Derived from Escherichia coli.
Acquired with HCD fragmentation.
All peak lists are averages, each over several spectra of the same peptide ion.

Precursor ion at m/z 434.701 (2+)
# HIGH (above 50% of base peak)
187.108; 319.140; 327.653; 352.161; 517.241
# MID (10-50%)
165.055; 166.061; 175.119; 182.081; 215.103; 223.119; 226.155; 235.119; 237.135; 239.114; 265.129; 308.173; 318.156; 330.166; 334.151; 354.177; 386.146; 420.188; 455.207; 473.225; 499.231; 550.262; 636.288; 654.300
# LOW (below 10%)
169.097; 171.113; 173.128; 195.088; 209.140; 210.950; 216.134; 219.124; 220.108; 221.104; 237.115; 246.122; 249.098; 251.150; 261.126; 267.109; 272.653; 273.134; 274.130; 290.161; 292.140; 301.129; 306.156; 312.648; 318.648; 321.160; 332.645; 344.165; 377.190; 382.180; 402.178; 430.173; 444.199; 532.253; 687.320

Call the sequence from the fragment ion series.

The precursor is at m/z 434.701, its charge is 2+, and its neutral mass is 867.387 Da.

y ions: C-terminus first, starting mass water plus a proton (19.018):
y1 182.081: +163.063 = Y
y2 319.140: +137.059 = H
y3 420.188: +101.048 = T
y4 517.241: +97.053 = P
y5 654.300: +137.059 = H
MH+ - last y ion: 214.09 = possibly D + V (order not shown)

With a proton (1.007) as the starting point, the b ladder from the N-terminus reads:
b2 215.103: +214.096 = possibly D + V (order not shown)
b3 352.161: +137.058 = H
b5 550.262: +198.101 = possibly P + T (order not shown)
b6 687.320: +137.058 = H
From the last b ion up to MH+ less water: 163.06 = Y

That gives <gap 214.096>HPTHY; these steps do not settle the rest.

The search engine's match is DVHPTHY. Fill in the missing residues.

Gap 214.096 -> DV (214.095)
Total: 867.388 Da calculated, 867.387 Da from the precursor.

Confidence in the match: high, 99%
Fragment ions: y1 182.081; y2 319.140; y3 420.188; y4 517.241; y5 654.300; y5^2+ 327.653; y6^2+ 377.190; b2 215.103; b3 352.161; b5 550.262; b6 687.320; b6^2+ 344.165; y2-18 301.129; y3-18 402.178; y4-18 499.231; y5-18 636.288; y5-18^2+ 318.648; b3-18 334.151; b5-18 532.253; a2 187.108; internal-VH-28 209.140; internal-TH-18 221.104; internal-HP 235.119; internal-VH 237.135; internal-TH 239.114; internal-HPTH 473.225